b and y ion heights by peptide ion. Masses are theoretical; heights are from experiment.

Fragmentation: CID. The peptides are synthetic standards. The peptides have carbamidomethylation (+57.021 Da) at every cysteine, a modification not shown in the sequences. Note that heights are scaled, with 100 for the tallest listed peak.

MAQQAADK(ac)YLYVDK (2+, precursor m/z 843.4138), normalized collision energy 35
-----
(262.14 14) y2
(331.14 8) b3
(361.21 24) y3
(459.20 9) b4
(524.27 77) y4
(525.24 12) b9++
(530.24 20) b5
(601.28 12) b6
(637.36 36) y5
(678.35 3) y11++
(716.30 10) b7
(742.38 32) y12++
(770.36 1) b13++
(777.89 7) y13++
(800.42 41) y6
(886.41 18) b8
(970.52 29) y7
(1049.47 23) b9
(1085.55 60) y8
(1156.59 100) y9
(1162.56 51) b10
(1227.63 61) y10
(1325.62 31) b11
(1355.68 24) y11
(1424.69 30) b12
(1483.74 2) y12
(1539.71 7) b13
-----

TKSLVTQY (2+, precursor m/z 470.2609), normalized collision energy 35
-----
(182.08 44) y1
(215.64 1) b4++
(230.15 36) b2
(310.14 13) y2
(315.69 1) b6++
(317.18 3) b3
(379.72 20) b7++
(411.19 93) y3
(419.74 8) y7++
(430.27 24) b4
(510.26 22) y4
(529.33 100) b5
(623.34 5) y5
(630.38 15) b6
(710.37 45) y6
(758.44 58) b7
-----

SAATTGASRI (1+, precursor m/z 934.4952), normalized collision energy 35
-----
(331.16 3) b4
(375.24 2) y3
(432.21 2) b5
(446.27 2) y4
(489.23 4) b6
(503.29 10) y5
(560.27 6) b7
(604.34 12) y6
(647.30 4) b8
(705.39 7) y7
(776.43 8) y8
(803.40 100) b9
(847.46 4) y9
-----

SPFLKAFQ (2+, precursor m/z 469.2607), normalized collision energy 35
-----
(147.08 13) y1
(185.09 15) b2
(294.14 13) y2
(332.16 27) b3
(365.18 6) y3
(377.22 95) y6++
(396.23 10) b7++
(425.74 85) y7++
(445.24 28) b4
(493.28 66) y4
(573.34 6) b5
(606.36 41) y5
(644.38 11) b6
(753.43 100) y6
(791.45 39) b7
(850.48 1) y7
-----

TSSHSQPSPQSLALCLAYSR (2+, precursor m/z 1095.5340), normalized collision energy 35
-----
(413.18 4) b4
(425.21 6) y3
(496.25 8) y4
(500.21 9) b5
(519.24 2) b10++
(609.34 7) y5
(628.27 27) b6
(689.86 2) y12++
(725.32 2) b7
(769.37 19) y6
(781.90 2) y14++
(812.35 9) b8
(882.45 12) y7
(883.43 8) b17++
(889.45 2) y16++
(953.49 21) y8
(957.98 19) y17++
(1001.49 19) y18++
(1037.46 6) b10
(1066.57 6) y9
(1124.50 1) b11
(1153.60 8) y10
(1237.58 8) b12
(1308.62 6) b13
(1378.71 28) y12
(1421.70 11) b14
(1465.75 6) y13
(1562.80 100) y14
(1581.73 4) b15
(1690.86 8) y15
(1694.82 4) b16
(1765.85 4) b17
(1777.89 9) y16
(1928.92 2) b18
-----

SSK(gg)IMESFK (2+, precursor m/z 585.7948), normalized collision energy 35
-----
(175.07 2) b2
(255.63 2) y4++
(294.18 7) y2
(381.21 34) y3
(417.21 27) b3
(439.21 2) b7++
(498.76 100) y7++
(510.26 28) y4
(512.74 3) b8++
(530.29 37) b4
(542.28 24) y8++
(641.30 52) y5
(661.33 14) b5
(754.38 66) y6
(790.38 15) b6
(877.41 4) b7
(996.52 7) y7
(1024.48 10) b8
-----

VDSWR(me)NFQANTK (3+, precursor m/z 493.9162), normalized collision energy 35
-----
(215.10 22) b2
(217.12 1) y4++
(281.15 1) y5++
(302.13 3) b3
(329.67 2) b5++
(354.69 5) y6++
(362.20 2) y3
(386.69 1) b6++
(411.71 2) y7++
(433.24 16) y4
(460.22 11) b7++
(488.21 92) b4
(496.77 1) y8++
(524.25 6) b8++
(559.77 1) b9++
(561.30 17) y5
(589.81 14) y9++
(616.79 1) b10++
(633.32 100) y10++
(658.33 1) b5
(667.32 2) b11++
(690.84 53) y11++
(708.37 2) y6
(772.37 3) b6
-----

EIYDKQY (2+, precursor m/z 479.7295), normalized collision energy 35
-----
(182.08 72) y1
(243.13 47) b2
(277.13 3) y4++
(310.14 43) y2
(325.16 4) b5++
(358.67 100) y5++
(389.19 8) b6++
(406.20 11) b3
(415.21 5) y6++
(438.23 39) y3
(521.22 1) b4
(553.26 49) y4
(649.32 28) b5
(716.33 92) y5
(777.38 14) b6
-----

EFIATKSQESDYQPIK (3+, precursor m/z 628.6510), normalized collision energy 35
-----
(277.12 7) b2
(357.25 11) y3
(390.20 2) b3
(425.72 6) y7++
(485.31 4) y4
(490.24 4) y8++
(517.76 1) b9++
(554.27 2) y9++
(562.29 1) b5
(597.79 6) y10++
(648.37 9) y5
(661.83 91) y11++
(712.36 39) y12++
(747.88 100) y13++
(763.40 10) y6
(764.35 3) b13++
(804.42 43) y14++
(812.88 2) b14++
(850.43 16) y7
(869.42 3) b15++
(877.95 1) y15++
(979.47 8) y8
-----

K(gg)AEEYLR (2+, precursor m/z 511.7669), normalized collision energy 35
-----
(175.12 15) y1
(286.64 8) b4++
(288.20 15) y2
(290.66 2) y4++
(314.18 22) b2
(355.18 2) y5++
(368.17 3) b5++
(390.70 15) y6++
(424.71 11) b6++
(443.22 22) b3
(451.27 39) y3
(572.27 19) b4
(580.31 39) y4
(709.35 100) y5
(735.33 7) b5
(780.39 44) y6
(848.41 13) b6
-----